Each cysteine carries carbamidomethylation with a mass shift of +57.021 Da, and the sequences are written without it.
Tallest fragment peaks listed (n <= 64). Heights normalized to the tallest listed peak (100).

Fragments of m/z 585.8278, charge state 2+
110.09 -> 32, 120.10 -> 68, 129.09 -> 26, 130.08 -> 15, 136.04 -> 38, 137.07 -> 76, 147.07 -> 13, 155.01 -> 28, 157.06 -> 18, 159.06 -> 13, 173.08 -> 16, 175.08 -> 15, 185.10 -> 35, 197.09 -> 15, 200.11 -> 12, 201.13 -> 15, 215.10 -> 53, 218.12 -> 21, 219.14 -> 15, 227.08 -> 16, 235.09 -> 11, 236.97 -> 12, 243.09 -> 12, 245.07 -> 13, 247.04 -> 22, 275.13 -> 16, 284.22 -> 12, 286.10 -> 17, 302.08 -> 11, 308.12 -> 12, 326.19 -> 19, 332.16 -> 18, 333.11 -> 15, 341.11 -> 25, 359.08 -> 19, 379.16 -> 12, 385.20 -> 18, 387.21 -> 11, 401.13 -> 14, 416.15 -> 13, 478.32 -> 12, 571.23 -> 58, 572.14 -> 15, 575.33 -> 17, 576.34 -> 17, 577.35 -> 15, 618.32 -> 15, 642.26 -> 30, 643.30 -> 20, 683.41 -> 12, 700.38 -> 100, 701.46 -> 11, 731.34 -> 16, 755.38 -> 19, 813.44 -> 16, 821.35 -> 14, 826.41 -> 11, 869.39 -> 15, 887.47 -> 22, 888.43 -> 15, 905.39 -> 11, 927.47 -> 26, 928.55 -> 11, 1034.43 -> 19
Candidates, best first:
1. K(+8.01)FGVLSDNFK(+8.01) (prob. 0.99)
Modifications: a heavy SILAC label on K1 and a heavy SILAC label on K10 | Calculated monoisotopic mass: 1169.6416 Da | Mass error: -0.4 ppm | Explained intensity: 25% | Cleavages seen: 8 of 9 | From protein: Amidophosphoribosyltransferase (PPAT, Q06203)
Fragment matches:
| m/z | ion |
|---|---|
| 120.10 | F immonium |
| 137.07 | y1-H2O |
| 155.01 | y1 |
| 302.08 | y2 |
| 341.11 | b3 |
| 416.15 | y3 |
| 618.32 | y5 |
| 731.34 | y6 |
| 755.38 | b7 |
| 869.39 | b8 |
| 887.47 | y8 |
| 888.43 | y8 M+1 |
| 1034.43 | y9 |

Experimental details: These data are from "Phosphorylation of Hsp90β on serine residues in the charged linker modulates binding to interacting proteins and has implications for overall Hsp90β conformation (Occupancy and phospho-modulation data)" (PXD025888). The specimen is from Homo sapiens. The instrument was Orbitrap Fusion. Fragments were measured at unit resolution, so match them within 0.5 m/z.